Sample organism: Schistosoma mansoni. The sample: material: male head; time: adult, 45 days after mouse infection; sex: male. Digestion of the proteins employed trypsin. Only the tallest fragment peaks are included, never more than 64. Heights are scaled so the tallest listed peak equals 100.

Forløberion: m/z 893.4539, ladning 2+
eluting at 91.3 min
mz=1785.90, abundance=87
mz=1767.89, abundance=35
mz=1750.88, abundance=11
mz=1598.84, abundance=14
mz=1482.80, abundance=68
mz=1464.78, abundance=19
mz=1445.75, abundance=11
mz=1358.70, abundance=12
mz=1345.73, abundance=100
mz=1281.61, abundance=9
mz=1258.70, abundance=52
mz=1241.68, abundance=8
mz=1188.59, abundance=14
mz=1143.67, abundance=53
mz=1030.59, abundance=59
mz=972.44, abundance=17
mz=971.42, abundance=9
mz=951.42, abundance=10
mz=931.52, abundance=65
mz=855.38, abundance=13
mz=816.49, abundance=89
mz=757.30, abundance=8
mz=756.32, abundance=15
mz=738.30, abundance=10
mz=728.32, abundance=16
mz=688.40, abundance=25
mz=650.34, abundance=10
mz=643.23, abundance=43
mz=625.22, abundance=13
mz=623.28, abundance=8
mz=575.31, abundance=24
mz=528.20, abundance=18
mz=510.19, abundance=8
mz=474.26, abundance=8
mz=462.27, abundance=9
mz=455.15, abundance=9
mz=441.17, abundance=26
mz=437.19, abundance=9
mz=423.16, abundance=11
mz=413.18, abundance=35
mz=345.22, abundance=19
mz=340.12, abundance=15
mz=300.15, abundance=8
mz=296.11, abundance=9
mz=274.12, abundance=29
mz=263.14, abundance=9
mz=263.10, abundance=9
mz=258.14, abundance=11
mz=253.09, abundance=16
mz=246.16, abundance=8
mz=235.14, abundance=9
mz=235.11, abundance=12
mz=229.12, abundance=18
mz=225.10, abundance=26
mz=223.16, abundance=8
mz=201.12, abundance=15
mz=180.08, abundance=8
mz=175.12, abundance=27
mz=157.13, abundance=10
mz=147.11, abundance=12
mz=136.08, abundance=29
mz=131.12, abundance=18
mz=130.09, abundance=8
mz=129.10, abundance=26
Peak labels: y12 (1345.73); y7 (816.49); prec (1785.90); y13 (1482.80); y8 (931.52); y9 (1030.59); y10 (1143.67); y11 (1258.70); b6 (643.23); a4 (413.18); y1 (175.12); int HS (225.10); b4 (441.17); y6 (688.40); y5 (575.31); y13-H2O (1464.78); y3 (345.22); int DL (229.12); b5 (528.20); a7 (728.32); int DH (253.09); int DHS (340.12); b7 (756.32); int DL-CO (201.12); b6-H2O (625.22); b8 (855.38); b4-H2O (423.16); b7-H2O (738.30); int DHSD (455.15); int EVA (300.15); b5-H2O (510.19); y2 (246.16); y4 (474.26); y11-NH3 (1241.68)
Candidate sequences:
1. STDHSDLVDKLTEVAR 99%
Mods: none
Elemental formula: C74H124N22O29
Mass error: +1.6 ppm
Bond coverage: 13 of 15
Residues whose order the peaks leave open: S1-D3